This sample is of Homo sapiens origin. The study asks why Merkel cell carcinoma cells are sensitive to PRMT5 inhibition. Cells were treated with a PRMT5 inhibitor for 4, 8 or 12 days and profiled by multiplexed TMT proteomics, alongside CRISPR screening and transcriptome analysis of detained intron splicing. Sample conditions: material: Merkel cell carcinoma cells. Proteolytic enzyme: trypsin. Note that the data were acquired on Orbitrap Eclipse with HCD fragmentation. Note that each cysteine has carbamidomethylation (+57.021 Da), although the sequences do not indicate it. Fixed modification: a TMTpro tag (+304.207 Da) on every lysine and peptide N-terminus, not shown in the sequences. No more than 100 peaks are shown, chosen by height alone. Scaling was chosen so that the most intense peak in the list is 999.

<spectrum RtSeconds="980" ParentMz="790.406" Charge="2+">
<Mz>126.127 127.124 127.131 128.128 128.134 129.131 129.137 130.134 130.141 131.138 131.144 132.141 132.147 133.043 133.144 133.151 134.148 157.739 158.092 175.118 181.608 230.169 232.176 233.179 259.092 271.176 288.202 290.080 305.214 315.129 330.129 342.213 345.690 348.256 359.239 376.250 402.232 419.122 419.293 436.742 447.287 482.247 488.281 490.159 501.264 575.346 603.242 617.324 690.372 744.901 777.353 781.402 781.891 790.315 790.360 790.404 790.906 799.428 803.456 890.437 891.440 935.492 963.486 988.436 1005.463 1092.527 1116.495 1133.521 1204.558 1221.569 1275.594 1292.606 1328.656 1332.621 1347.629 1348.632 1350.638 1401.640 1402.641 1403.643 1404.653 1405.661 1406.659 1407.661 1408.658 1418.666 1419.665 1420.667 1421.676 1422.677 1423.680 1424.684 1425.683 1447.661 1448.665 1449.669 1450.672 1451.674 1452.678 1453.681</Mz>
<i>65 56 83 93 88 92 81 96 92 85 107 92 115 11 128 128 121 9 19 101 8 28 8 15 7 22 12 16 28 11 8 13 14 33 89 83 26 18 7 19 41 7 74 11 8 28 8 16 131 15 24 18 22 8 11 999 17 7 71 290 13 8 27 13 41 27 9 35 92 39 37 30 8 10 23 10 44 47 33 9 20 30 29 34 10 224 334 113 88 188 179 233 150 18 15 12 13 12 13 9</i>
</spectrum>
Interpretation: AAQDLCEEALR
Certainty: 99%
Alternatives: none
Molecular formula: C59[13C]7H111N17[15N]2O23S
Matched intensity: 66%
Cleavages seen: 10 of 10
Source protein: Pre-mRNA-processing factor 6 (PRPF6, O94906)
Protein positions: 693-703
Stretches of unproven order: none
Fragment annotation:
mz,ion
126.127,tag reporter
127.124,tag reporter
127.131,tag reporter
128.128,tag reporter
128.134,tag reporter
129.131,tag reporter
129.137,tag reporter
130.134,tag reporter
130.141,tag reporter
131.138,tag reporter
131.144,tag reporter
132.141,tag reporter
132.147,tag reporter
133.043,imm C(cam)
133.144,tag reporter
133.151,tag reporter
134.148,tag reporter
158.092,y1-17
175.118,y1
259.092,int. EE
271.176,y2-17
288.202,y2
290.080,int. CE
305.214,intact tag
315.129,int. AQD
330.129,int. EEA
342.213,y3-17
348.256,a1
359.239,y3
376.250,b1
419.122,int. CEE
419.293,a2
447.287,b2
488.281,y4
490.159,int. CEEA
575.346,b3
617.324,y5
690.372,b4
777.353,y6
781.402,prec-18^2
781.891,prec-17^2
790.404,prec^2
790.906,prec^2 isotope
803.456,b5
890.437,y7
891.440,y7 isotope
935.492,a6
963.486,b6
988.436,y8-17
1005.463,y8
1092.527,b7
1116.495,y9-17
1133.521,y9
1204.558,y10
1221.569,b8
1292.606,b9